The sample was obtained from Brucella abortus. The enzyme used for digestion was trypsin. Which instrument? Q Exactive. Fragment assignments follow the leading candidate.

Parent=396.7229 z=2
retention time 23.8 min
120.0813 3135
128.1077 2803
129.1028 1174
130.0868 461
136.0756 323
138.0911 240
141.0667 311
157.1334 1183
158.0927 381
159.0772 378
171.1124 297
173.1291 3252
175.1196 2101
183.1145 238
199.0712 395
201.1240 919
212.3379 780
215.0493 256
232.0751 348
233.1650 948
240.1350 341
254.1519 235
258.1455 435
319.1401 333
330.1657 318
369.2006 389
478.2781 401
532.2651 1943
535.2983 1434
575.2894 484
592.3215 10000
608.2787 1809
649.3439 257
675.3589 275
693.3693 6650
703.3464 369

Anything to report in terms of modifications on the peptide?
No.

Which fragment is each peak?
120.0813 imm(F), 141.0667 int. TG-18, 158.0927 y1-17, 159.0772 int. TG, 173.1291 a2, 175.1196 y1, 183.1145 b2-18, 201.1240 b2, 240.1350 b3-18, 258.1455 b3, 319.1401 int. GGGF, 478.2781 y4, 535.2983 y5, 575.2894 y6-17, 592.3215 y6, 675.3589 y7-18, 693.3693 y7

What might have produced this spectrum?
1. VTGGGFVR (prob. 99%)

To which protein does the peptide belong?
DNA repair protein RadA (radA, Q2YMH5), residues 83 to 90.